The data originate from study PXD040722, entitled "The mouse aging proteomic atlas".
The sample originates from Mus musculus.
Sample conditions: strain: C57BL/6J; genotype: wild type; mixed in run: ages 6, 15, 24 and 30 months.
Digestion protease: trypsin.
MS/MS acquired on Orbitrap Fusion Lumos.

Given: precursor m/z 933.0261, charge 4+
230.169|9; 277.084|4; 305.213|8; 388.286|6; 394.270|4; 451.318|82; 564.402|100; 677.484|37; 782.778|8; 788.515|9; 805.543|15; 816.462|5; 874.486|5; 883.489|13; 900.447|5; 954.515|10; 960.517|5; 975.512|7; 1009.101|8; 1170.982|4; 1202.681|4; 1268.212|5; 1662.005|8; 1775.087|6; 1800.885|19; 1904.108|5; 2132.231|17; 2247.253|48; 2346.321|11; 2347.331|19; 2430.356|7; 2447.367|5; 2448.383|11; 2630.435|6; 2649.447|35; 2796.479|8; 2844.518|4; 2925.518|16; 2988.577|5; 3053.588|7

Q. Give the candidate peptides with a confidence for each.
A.
* (tmtpro)-EK(tmtpro)SEFK(tmtpro)LELDDVTSNM(ox)EQIIK(tmtpro): 0.99

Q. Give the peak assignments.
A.
y1	451.318
y2	564.402
y3	677.484
y4	805.543
b6	1662.005
b7	1775.087
b8	1904.108
b9(2+)	1009.101
b10	2132.231
b11	2247.253
b12	2346.321
b12(3+)	782.778
b13	2447.367
b13(3+)	816.462
b15(3+)	883.489
b17(3+)	975.512
y4-NH3	788.515
b13-NH3	2430.356
b15-H2O	2630.435
b18-CH4SO	2988.577
int M(ox)E	277.084
cleaved tag	305.213
b12 M+1	2347.331
b13 M+1	2448.383

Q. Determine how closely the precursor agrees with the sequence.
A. The theoretical value, m/z 933.0248, yields a relative error of +1.4 ppm.

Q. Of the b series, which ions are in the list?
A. b6, b7, b8, b9, b10, b11, b12, b13, b15 and b17.